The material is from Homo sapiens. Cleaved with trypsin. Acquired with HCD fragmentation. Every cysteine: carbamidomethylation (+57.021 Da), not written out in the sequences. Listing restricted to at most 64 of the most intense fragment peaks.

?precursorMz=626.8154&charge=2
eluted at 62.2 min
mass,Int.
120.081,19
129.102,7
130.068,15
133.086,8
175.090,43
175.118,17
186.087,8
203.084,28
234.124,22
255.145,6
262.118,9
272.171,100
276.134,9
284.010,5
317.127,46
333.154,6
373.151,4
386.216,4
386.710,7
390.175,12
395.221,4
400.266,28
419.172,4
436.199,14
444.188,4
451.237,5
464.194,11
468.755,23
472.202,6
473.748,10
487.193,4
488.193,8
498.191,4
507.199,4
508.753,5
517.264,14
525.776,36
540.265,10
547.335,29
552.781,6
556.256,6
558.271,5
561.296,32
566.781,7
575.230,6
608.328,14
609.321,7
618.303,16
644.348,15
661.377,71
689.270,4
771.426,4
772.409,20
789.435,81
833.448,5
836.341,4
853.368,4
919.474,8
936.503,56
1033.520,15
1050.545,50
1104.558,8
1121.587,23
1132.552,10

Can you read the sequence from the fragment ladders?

For precursor m/z 626.8154 and charge 2+: neutral mass 1251.616 Da.

Here is the y series, read from the C-terminus and starting from water plus a proton (19.018):
y1 175.118: +156.100 = R
y2 272.171: +97.053 = P
y3 400.266: +128.095 = K
y4 547.335: +147.069 = F
y5 661.377: +114.042 = N
y6 789.435: +128.058 = Q
y7 936.503: +147.068 = F
y8 1050.545: +114.042 = N
y9 1121.587: +71.042 = A
Last y ion to whole peptide (MH+): 131.04 = M

b series, N-terminal residue first, counted from a proton (1.007):
b2 203.084: +202.077 = a gap, perhaps A + M, or D + S, or T + T
b3 317.127: +114.043 = N
b4 464.194: +147.067 = F
b ion 853.368: +389.174 = a gap of unknown composition
From the end of the b ladder to the whole peptide (MH+, less water): 381.24 = a gap of unknown composition

The matching peptide is MANFQNFKPR; 1251.618 Da is its calculated mass.

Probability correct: 99%
Interpreted peaks: 272.17 y2; 789.44 y6; 661.38 y5; 936.50 y7; 1050.55 y8; 317.13 b3; 175.09 a2; 525.78 y8++; 561.30 y9++; 547.34 y4; 400.27 y3; 203.08 b2; 1121.59 y9; 468.76 y7++; 234.12 NF-CO internal; 772.41 y6-NH3; 120.08 imm F; 175.12 y1; 618.30 precursor-NH3++; 1033.52 y8-NH3; 644.35 y5-NH3; 436.20 a4; 517.26 y8-NH3++; 390.18 NFQ internal; 464.19 b4; 262.12 NF internal; 276.13 FQ internal; 1104.56 y9-NH3; 186.09 AN internal; 919.47 y7-NH3; 386.71 y6-NH3++; 255.15 y2-NH3; 333.15 ANF internal; 552.78 y9-NH3++; 575.23 b5-NH3; 689.27 b6-NH3; 853.37 b7; 395.22 y6++; 836.34 b7-NH3